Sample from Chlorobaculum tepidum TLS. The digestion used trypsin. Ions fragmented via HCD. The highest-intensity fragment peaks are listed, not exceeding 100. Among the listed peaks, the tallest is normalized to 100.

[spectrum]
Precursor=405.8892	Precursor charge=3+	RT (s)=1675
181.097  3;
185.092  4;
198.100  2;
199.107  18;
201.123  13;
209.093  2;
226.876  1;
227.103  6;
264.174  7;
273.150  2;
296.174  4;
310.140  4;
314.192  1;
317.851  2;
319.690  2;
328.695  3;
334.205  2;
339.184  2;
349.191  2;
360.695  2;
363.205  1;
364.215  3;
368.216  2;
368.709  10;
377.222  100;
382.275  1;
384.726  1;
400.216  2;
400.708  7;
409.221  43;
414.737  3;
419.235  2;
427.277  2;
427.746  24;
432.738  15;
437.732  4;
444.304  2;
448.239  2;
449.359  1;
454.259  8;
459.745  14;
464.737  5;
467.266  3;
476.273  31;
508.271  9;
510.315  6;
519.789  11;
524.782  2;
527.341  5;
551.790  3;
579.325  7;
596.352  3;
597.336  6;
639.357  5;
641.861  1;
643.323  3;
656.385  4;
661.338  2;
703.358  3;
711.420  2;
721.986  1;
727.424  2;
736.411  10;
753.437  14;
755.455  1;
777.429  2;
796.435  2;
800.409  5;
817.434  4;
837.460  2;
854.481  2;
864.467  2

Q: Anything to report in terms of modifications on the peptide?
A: Yes, report oxidation on M7.

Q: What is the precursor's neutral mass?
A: It is 1214.646 Da, since (m/z − 1.00728) × 3 gives that value.

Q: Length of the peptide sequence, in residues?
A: Number of residues: 10.

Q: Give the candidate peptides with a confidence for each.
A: LSPTPEM(+15.99)IRR - 99%

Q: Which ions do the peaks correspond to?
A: 201.123 (b2) | 264.174 (y4-CH4SO²⁺) | 296.174 (y4²⁺) | 314.192 (y2-NH3) | 328.695 (y5-CH4SO²⁺) | 339.184 (y8³⁺) | 360.695 (y5²⁺) | 377.222 (y6-CH4SO²⁺) | 400.216 (parent-NH3³⁺) | 400.708 (y6-NH3²⁺) | 409.221 (y6²⁺) | 427.277 (y3-NH3) | 427.746 (y7-CH4SO²⁺) | 444.304 (y3) | 459.745 (y7²⁺) | 476.273 (y8-CH4SO²⁺) | 508.271 (y8²⁺) | 519.789 (y9-CH4SO²⁺) | 527.341 (y4-CH4SO) | 551.790 (y9²⁺) | 643.323 (int PEM(+15.99)IR) | 656.385 (y5-CH4SO) | 703.358 (y5-NH3) | 753.437 (y6-CH4SO) | 800.409 (y6-NH3) | 817.434 (y6) | 854.481 (y7-CH4SO)